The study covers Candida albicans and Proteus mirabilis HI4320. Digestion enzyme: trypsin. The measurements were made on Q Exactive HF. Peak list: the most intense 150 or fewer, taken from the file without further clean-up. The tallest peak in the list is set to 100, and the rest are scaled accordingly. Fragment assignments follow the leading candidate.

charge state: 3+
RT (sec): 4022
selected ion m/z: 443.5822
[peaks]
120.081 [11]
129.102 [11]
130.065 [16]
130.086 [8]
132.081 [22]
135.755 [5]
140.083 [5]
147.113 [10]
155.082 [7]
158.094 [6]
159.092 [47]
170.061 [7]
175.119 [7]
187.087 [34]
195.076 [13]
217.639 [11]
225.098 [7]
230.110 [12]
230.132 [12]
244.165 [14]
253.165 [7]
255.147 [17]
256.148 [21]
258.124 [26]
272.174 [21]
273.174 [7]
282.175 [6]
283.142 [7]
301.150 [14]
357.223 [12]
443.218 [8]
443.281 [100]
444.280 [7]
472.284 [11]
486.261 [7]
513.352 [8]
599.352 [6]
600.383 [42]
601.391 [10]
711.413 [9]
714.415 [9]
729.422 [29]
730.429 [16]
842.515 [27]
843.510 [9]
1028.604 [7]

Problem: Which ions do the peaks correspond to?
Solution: y1 = 147.113, y2 = 244.165, y4 = 513.352, y5 = 600.383, y6 = 729.422, y7 = 842.515, y8 = 1028.604, b2 = 230.110, b3 = 301.150, y1-H2O = 129.102, y1-NH3 = 130.086, y6-H2O = 711.413, b3-H2O = 283.142, int AW = 258.124, int SLR = 357.223, immonium W = 159.092, y5 isotope = 601.391, y6 isotope = 730.429

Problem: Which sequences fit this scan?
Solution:
  TQAWLESLRPK, firm, 99%

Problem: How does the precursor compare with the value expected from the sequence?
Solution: Theoretical m/z = 443.5822, thus error = 0.0 ppm.